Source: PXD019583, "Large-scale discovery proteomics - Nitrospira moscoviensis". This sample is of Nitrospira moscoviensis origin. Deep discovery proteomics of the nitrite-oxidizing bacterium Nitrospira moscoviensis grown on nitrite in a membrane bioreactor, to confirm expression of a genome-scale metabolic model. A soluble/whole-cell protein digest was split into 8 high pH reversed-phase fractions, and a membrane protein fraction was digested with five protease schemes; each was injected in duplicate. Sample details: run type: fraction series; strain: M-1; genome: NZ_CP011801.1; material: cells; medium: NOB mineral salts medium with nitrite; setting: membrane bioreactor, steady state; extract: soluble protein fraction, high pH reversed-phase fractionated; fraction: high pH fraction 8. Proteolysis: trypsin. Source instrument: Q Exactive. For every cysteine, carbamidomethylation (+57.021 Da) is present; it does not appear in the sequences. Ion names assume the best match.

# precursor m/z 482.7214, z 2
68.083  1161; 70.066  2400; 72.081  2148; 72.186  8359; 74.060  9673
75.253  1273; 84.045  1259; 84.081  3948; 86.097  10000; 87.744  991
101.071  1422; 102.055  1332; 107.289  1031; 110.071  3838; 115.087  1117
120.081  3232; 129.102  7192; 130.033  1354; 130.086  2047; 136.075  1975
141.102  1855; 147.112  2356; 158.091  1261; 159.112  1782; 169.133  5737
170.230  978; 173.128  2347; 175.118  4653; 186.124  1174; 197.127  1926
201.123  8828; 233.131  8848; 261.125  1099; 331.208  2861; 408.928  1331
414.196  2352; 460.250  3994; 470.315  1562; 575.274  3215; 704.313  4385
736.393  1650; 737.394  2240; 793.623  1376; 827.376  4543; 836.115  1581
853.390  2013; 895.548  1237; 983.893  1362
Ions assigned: 175.118 is y(1) +R, 331.208 is y(3) +GV, 460.250 is y(4) +E, 575.274 is y(5) +D, 704.313 is y(6) +E, 261.125 is b(2) +M[Oxidation]L, 158.091 is y(1)-NH3, 197.127 is b(2)-CH4SO, 233.131 is a(2), 72.081 is imm(V), 84.045 is imm(E-H2O), 86.097 is imm(L/I), 102.055 is imm(E)
Putative peptide: M[Oxidation]LEDEGVR (prob. 0.99)
Mods: oxidation on M1 | Molecular formula: C38H65N11O16S | Theoretical neutral mass: 963.4331 Da | Matched intensity: 33% | Bonds covered: 5 of 7 | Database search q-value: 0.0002 | Taxon: Nitrospira moscoviensis | Measured neutral mass: 963.428 Da